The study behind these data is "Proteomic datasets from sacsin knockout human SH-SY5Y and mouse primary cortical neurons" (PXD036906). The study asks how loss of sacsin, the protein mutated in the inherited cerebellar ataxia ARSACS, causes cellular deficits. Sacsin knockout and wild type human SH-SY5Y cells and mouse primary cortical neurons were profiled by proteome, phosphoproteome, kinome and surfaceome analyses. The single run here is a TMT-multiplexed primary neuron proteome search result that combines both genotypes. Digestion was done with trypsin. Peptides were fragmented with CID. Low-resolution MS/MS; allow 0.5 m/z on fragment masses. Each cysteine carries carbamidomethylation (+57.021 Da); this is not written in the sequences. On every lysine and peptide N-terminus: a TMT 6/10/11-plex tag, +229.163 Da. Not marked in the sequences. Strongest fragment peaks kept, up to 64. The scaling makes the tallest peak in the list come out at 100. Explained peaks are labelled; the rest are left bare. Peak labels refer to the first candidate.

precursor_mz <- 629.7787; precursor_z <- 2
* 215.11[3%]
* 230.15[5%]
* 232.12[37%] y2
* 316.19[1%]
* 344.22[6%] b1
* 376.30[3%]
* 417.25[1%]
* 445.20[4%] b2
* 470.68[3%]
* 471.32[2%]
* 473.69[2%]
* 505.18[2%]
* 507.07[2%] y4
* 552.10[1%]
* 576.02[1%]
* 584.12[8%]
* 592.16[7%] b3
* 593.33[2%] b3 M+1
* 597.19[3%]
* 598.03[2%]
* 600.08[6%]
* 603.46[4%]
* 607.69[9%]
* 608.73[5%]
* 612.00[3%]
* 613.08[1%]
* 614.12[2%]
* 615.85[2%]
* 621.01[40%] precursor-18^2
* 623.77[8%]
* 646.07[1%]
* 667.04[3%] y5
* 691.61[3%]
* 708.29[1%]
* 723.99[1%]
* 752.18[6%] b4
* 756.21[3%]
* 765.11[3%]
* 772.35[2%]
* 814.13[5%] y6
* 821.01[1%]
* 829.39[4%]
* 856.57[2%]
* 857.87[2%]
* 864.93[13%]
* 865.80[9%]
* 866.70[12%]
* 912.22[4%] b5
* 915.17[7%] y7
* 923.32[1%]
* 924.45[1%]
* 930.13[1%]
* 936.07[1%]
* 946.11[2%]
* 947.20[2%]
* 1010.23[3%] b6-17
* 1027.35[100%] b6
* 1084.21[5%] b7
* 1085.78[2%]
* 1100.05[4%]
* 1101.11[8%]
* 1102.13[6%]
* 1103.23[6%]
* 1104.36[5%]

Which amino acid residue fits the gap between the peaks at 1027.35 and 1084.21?
With a residue mass of 57.02, glycine (G) matches the gap of 56.86.

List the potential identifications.
NTFCCDGR 0.99

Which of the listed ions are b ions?
b1, b2, b3, b4, b5, b6 and b7.

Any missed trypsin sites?
None.